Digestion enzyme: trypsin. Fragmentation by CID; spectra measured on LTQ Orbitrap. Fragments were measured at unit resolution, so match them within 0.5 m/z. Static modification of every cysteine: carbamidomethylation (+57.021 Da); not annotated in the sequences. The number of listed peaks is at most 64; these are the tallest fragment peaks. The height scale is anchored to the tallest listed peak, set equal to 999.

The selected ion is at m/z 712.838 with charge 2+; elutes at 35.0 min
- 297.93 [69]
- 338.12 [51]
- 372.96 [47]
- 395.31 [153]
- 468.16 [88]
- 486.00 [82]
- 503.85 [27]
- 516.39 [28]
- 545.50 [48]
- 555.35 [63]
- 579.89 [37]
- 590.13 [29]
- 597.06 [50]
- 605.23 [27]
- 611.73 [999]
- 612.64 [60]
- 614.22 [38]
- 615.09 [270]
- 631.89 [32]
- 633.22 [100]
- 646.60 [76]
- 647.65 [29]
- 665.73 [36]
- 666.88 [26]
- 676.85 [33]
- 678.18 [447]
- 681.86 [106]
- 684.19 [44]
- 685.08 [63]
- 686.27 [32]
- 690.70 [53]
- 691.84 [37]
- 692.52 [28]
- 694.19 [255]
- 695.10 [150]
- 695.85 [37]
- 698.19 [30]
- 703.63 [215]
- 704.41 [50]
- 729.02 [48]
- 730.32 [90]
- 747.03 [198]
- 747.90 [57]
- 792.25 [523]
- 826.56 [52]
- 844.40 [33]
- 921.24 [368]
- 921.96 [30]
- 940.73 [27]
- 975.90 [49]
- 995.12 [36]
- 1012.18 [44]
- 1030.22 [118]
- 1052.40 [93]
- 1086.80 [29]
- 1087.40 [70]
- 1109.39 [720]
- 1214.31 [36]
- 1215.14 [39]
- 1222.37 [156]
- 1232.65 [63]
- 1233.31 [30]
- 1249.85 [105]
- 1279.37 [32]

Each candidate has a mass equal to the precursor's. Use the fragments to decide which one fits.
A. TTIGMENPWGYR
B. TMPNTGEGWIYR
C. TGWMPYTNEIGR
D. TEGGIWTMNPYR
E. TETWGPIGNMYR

A, namely TTIGMENPWGYR. Ion matches (b and y): 17 for A, 5 for B, 0 for C, 2 for D and 2 for E.

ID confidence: almost certain
Fragment assignments: 338.12 y2, 395.31 y3, 678.18 y5, 792.25 y6, 921.24 y7, 1052.40 y8, 1109.39 y9, 1222.37 y10, 611.73 y10²⁺, 372.96 b4, 633.22 b6, 747.03 b7, 844.40 b8, 1030.22 b9, 1087.40 b10, 297.93 b3-H2O, 486.00 b5-H2O, 615.09 b6-H2O, 730.32 b7-NH3, 1233.31 b11-NH3, 703.63 precursor-H2O²⁺, 747.90 b7 M+1